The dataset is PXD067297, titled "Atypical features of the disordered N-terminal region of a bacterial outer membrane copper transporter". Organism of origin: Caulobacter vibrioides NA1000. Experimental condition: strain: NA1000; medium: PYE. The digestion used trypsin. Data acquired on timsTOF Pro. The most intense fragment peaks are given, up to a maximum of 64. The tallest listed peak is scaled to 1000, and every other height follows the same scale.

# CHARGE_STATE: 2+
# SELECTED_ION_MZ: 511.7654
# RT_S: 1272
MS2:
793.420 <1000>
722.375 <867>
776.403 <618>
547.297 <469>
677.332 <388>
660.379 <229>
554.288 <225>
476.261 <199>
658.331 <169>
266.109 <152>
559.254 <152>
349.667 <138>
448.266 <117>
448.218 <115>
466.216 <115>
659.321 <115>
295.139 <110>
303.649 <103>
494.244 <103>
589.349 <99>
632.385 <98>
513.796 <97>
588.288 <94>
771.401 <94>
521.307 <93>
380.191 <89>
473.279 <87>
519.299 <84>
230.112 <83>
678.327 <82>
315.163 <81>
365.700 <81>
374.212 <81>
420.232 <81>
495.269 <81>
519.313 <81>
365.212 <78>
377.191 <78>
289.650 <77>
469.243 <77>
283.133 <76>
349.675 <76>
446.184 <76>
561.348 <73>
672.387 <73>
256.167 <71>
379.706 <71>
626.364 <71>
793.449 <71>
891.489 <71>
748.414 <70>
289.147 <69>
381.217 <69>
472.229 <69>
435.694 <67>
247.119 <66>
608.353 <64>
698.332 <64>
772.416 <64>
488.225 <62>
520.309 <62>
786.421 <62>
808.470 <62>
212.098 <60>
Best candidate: TQAPAHAVLD
Confidence in the match: 0.99
Also possible: none found
Chemical formula: C44H71N13O15
Matched intensity: 48%
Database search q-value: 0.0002
Protein: Two-component receiver protein SpdR (spdR, A0A0H3C6B9)
Taxon: Caulobacter vibrioides
Observed mass: 1021.516 Da
Termini: one end was not made by the enzyme
Annotated peaks:
b2-H2O	212.098
b2	230.112
b3-H2O	283.133
b6-NH3^2	295.139
b6^2	303.649
int(APAH)	377.191
b8-H2O^2	379.706
b4-H2O	380.191
b5	469.243
int(PAHAV)	476.261
y5	554.288
b6-H2O	588.288
b7-H2O	659.321
b7	677.332
y7	722.375
b8	776.403
y8	793.420